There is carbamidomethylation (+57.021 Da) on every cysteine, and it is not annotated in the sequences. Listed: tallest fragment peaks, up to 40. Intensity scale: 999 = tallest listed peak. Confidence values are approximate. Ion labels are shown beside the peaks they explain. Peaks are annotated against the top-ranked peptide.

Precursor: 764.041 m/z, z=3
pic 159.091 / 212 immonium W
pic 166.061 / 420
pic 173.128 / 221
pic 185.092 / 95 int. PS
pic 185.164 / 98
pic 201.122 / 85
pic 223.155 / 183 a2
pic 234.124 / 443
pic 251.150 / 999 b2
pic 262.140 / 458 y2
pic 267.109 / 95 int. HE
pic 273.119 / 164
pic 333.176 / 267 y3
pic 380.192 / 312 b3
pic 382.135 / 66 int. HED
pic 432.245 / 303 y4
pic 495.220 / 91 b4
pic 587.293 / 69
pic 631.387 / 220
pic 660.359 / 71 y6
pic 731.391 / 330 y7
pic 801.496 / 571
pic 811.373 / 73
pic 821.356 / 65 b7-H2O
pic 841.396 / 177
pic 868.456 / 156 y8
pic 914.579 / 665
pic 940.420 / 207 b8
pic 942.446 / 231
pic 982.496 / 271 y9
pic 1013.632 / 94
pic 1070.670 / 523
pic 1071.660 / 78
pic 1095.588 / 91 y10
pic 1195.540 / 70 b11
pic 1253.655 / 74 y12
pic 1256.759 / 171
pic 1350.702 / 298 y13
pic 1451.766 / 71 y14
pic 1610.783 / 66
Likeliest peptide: IHEDWGTTPSAINHALDVADK
P(correct): 99%
Modified residues: none; Chemical formula: C100H152N28O34; Explained intensity: 52%; Bonds covered: 14 of 20; Source protein: Urease subunit beta (ureB, P69996); Measured neutral mass: 2289.101 Da; Order not fixed by the main ion series: I1-H2, W5-T7, S10-A11, L16-D17, D20-K21

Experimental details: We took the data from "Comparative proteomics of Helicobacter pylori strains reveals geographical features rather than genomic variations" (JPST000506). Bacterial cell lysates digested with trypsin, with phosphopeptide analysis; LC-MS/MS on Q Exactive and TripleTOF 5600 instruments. Sample details: organism: Helicobacter pylori. Proteins were subjected to digestion with trypsin.